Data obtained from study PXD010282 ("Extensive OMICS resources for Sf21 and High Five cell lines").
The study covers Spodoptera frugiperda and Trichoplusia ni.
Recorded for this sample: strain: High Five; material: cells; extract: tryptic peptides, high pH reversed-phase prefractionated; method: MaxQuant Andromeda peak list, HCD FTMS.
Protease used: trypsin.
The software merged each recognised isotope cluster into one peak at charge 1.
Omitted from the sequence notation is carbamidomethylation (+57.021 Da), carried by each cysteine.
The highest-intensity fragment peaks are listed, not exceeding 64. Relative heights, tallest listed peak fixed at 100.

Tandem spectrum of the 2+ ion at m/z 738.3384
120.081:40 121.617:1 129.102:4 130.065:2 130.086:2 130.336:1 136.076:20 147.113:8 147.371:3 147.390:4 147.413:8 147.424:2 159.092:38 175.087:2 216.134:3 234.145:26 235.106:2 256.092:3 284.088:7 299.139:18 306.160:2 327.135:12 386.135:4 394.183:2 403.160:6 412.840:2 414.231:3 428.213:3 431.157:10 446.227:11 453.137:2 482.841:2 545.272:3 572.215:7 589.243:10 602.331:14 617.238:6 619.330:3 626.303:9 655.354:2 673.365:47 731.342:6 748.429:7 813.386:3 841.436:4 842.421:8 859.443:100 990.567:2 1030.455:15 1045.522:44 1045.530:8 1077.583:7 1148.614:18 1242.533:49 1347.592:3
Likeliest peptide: N[-17.0265]GEFWWARPDSK, probability 70%
Observed mass: 1474.662 Da
Fragment matches: imm F (120.081), y1-18 (129.102), y1-17 (130.086), y1 (147.113), imm W (159.092), y2-18 (216.134), y2 (234.145), a3 (256.092), b3 (284.088), a4 (403.160), y4-18 (428.213), b4 (431.157), y4 (446.227), a5 (589.243), y5 (602.331), b5 (617.238), y6-18 (655.354), y6 (673.365), y7-18 (841.436), y7-17 (842.421), y7 (859.443), b8 (1030.455), y8 (1045.522), b10 (1242.533)